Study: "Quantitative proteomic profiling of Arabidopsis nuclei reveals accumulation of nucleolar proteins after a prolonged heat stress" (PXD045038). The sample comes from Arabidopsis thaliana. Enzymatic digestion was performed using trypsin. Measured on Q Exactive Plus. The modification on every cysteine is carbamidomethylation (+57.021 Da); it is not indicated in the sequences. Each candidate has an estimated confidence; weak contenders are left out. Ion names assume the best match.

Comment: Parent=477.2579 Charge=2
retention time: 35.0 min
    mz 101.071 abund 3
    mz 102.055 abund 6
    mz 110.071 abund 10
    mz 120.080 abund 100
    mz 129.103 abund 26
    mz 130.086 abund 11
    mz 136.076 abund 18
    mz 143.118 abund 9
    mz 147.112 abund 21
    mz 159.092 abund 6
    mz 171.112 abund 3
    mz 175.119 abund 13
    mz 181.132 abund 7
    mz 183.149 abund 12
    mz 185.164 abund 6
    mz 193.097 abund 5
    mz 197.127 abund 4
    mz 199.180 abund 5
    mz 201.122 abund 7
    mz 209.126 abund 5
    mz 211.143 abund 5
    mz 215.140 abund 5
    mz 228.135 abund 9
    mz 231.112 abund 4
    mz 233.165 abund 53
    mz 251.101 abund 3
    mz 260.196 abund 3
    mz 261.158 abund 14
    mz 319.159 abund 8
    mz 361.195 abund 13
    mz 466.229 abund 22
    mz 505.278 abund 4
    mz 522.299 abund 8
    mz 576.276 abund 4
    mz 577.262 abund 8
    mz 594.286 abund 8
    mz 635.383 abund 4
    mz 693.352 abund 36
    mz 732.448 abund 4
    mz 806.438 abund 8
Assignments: 147.112: y1 +K, 319.159: y3 +GD, 466.229: y4 +F, 594.286: y5 +Q, 693.352: y6 +V, 806.438: y7 +L, 261.158: b2 +FL, 129.103: y1-H2O, 130.086: y1-NH3, 576.276: y5-H2O, 577.262: y5-NH3, 233.165: a2, 228.135: int. VQ, 101.071: immonium Q, 120.080: immonium F
Peptide candidates: {"FLVQFGDK": 0.99}
PTMs: none
Formula: C46H68N10O12
Cleavages seen: 6 of 7
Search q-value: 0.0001
Precursor neutral mass: 952.501 Da